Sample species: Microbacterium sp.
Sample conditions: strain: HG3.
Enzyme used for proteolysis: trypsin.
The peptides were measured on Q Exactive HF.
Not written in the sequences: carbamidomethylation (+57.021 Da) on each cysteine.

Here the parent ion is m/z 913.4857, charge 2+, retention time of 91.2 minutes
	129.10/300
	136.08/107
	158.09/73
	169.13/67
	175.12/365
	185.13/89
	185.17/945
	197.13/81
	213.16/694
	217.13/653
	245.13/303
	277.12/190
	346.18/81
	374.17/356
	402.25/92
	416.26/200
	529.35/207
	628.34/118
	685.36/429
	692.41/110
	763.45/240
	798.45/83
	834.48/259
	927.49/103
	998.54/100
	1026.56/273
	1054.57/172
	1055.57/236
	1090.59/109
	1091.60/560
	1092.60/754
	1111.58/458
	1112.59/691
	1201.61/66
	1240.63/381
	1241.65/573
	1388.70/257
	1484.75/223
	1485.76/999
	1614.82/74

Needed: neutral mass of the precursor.
1824.957 Da = 2 × (m/z − 1.00728).

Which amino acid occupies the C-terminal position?
Arginine, R.

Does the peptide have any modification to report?
Nope.

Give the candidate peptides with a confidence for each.
1. IVEPFEGGYAAYILQR - 90%

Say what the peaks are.
Imm-Y	136.08
y1-NH3	158.09
y1	175.12
a2	185.17
b2	213.16
internal EPF	374.17
y3	416.26
y4	529.35
y5	692.41
y6	763.45
y7	834.48
y9	1054.57
y10	1111.58
y11	1240.63
y13	1484.75

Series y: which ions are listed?
y1, y3, y4, y5, y6, y7, y9, y10, y11 and y13.

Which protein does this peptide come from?
ABC transporter ATPase (NS220_12800, A0A147EVR4, Microbacterium testaceum), residues 200 to 215; the same sequence is also encoded elsewhere (other genes: 7).

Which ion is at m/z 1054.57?
The m/z 1054.57 peak is y9, meaning the last 9 residues (GYAAYILQR), charge 1+.

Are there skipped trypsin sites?
Missed sites: 0.